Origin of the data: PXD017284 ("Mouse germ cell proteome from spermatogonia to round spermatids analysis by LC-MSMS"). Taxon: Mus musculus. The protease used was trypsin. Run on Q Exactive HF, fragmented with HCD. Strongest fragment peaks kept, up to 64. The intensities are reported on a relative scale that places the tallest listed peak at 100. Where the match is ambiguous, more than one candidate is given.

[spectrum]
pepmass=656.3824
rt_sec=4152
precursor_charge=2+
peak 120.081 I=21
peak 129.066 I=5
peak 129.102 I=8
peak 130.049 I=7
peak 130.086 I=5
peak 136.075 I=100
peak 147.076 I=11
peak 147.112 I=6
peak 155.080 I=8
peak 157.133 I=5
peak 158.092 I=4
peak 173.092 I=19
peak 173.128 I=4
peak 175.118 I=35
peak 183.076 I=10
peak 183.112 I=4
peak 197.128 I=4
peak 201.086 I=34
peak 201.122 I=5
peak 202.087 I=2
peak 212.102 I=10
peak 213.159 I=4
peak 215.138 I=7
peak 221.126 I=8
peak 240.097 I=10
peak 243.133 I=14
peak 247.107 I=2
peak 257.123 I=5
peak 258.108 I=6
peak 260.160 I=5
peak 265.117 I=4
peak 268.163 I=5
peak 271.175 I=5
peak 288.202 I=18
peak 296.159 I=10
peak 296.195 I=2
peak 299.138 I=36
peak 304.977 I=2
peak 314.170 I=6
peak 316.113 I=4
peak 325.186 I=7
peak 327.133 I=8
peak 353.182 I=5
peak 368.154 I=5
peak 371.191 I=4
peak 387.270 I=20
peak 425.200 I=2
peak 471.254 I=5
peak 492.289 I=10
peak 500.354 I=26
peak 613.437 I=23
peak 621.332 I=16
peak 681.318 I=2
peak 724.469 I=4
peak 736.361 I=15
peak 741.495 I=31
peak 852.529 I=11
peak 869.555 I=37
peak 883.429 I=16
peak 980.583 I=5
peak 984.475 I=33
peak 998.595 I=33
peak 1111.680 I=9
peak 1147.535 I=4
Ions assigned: 175.12 = y1 | 288.20 = y2 | 387.27 = y3 | 500.35 = y4 | 613.44 = y5 | 741.50 = y6 | 869.56 = y7 | 998.60 = y8 | 1111.68 = y9 | 201.09 = b2 | 314.17 = b3 | 158.09 = y1-NH3 | 271.18 = y2-NH3 | 724.47 = y6-NH3 | 852.53 = y7-NH3 | 980.58 = y8-H2O | 183.08 = b2-H2O | 296.16 = b3-H2O | 425.20 = b4-H2O | 681.32 = b6-H2O | 173.09 = a2 | 213.16 = int LV | 215.14 = int LE-CO | 240.10 = int EQ-H2O | 243.13 = int LE | 257.12 = int QQ | 258.11 = int EQ | 353.18 = int LEQ-H2O | 371.19 = int LEQ | 202.09 = b2 isotope
Best hit: EALEQQILVLR (99%)
Monoisotopic mass: 1310.7558 Da
Error: -4.2 ppm
Explained intensity: 51%
Bonds covered: 9 of 10
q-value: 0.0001
Protein match: Rootletin (Crocc, Q8CJ40)
Position in protein: 817-827
Measured neutral mass: 1310.750 Da